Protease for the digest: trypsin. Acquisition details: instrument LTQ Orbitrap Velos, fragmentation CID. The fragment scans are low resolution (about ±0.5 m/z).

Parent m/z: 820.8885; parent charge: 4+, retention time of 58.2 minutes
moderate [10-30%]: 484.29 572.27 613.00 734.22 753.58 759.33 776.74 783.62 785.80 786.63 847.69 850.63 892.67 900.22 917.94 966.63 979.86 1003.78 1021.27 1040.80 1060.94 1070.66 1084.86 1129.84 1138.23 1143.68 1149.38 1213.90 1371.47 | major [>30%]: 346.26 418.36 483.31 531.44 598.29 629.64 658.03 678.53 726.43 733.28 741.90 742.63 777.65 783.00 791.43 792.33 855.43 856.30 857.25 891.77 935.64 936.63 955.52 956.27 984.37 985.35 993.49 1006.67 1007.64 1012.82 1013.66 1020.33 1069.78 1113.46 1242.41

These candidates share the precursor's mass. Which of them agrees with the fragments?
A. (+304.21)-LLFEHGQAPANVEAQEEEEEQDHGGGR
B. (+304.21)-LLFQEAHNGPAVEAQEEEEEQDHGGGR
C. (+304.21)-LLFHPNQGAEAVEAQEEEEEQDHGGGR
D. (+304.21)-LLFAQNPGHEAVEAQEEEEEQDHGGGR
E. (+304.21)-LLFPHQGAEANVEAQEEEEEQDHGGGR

Candidate B: (+304.21)-LLFQEAHNGPAVEAQEEEEEQDHGGGR. b and y ion matches: 26 for A, 35 for B, 25 for C, 25 for D and 25 for E.

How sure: high
Explained peaks:
984.37	y9 or y18(2+)
483.31	y5
1006.67	b6
856.30	b13(2+)
1012.82	y19(2+)
1069.78	y20(2+)
935.64	b5 or y17(2+)
658.03	b9(2+)
855.43	y8
418.36	b1
726.43	y7
629.64	b8(2+)
955.52	b15(2+)
531.44	b2
346.26	y4
891.77	b14(2+)
791.43	b12(2+)
1113.46	y10
598.29	y6
1242.41	y11
1007.64	b6 isotope
783.00	y22(3+)
1020.33	b16(2+)
678.53	b3
1149.38	b18(2+)
785.80	y14(2+)
572.27	b7(2+)
484.29	y5 isotope
1138.23	y21(2+)
850.63	y15(2+)
1143.68	b7
1213.90	b19(2+)
1371.47	y12
759.33	y21(3+)
900.22	y16(2+)
1084.86	b17(2+)